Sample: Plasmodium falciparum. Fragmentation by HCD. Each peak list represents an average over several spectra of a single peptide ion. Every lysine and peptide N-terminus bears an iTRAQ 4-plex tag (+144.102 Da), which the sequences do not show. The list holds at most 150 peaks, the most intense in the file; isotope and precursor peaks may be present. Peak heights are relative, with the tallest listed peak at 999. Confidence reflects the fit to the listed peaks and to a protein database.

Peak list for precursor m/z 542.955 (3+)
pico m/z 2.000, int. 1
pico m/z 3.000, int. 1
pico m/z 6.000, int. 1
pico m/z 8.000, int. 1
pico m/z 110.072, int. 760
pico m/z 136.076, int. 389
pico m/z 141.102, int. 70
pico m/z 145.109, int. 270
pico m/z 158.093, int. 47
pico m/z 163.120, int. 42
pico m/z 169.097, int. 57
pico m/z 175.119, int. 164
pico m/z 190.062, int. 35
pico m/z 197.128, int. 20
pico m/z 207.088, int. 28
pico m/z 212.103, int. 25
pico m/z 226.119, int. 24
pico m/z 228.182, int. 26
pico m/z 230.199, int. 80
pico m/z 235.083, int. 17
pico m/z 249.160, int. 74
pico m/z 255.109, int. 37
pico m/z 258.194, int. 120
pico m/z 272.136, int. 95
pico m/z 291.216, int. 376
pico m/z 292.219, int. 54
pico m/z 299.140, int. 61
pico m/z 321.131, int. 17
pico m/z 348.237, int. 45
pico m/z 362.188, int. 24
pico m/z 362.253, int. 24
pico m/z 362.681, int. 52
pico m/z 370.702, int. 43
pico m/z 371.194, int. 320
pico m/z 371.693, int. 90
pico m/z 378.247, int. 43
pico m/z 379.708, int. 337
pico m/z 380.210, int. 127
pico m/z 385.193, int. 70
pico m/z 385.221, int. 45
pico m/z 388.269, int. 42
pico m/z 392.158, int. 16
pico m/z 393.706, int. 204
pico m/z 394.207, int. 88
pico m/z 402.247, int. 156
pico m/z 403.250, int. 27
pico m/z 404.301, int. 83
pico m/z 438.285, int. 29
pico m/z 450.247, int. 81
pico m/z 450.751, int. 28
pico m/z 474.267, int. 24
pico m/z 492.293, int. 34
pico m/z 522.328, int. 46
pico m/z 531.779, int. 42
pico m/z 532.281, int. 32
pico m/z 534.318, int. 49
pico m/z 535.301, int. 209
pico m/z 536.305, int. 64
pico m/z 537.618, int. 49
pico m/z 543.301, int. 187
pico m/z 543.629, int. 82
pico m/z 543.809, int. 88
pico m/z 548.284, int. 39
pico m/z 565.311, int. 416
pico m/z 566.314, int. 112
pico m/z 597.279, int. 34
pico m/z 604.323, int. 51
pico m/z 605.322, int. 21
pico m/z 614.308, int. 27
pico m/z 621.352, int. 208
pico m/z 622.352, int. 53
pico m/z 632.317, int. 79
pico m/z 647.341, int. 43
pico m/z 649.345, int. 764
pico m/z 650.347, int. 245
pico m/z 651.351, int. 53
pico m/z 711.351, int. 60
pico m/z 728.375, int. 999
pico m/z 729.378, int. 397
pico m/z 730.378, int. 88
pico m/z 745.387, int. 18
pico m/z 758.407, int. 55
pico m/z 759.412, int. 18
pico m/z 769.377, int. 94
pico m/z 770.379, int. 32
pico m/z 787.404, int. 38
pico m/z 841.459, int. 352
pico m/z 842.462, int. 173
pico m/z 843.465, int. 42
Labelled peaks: {"175.119": "y1+ +R", "402.247": "y3+ +IN", "565.311": "y4+ +Y", "728.375": "y5+ +Y", "841.459": "y6+ +L", "258.194": "b1+ +I", "535.301": "b3+ +YN", "649.345": "b4+ +N", "393.706": "b5++ +H", "450.247": "b6++ +L", "531.779": "b7++ +Y", "158.093": "y1-NH3+", "272.136": "y2-NH3+", "385.221": "y3-NH3+", "548.284": "y4-NH3+", "711.351": "y5-NH3+", "632.317": "b4-NH3+", "769.377": "b5-NH3+", "385.193": "b5-NH3++", "230.199": "a1+", "621.352": "a4+", "392.158": "int. YNN", "110.072": "Imm-H", "136.076": "Imm-Y", "145.109": "tag ion", "394.207": "b5++ isotope", "403.250": "y3+ isotope", "450.751": "b6++ isotope", "532.281": "b7++ isotope", "536.305": "b3+ isotope", "566.314": "y4+ isotope", "622.352": "a4+ isotope", "650.347": "b4+ isotope", "651.351": "b4+ 2nd isotope", "729.378": "y5+ isotope", "730.378": "y5+ 2nd isotope", "770.379": "b5-NH3+ isotope", "842.462": "y6+ isotope", "843.465": "y6+ 2nd isotope"}
Proposed sequence: IYNNHLYYINR
ID confidence: 99%
Other contenders: none in contention
Modified residues: only the fixed ones
Share of listed intensity explained: 70%
Bond coverage: 8 of 10
Order not shown by the fragments: Y2-N3, I9-N10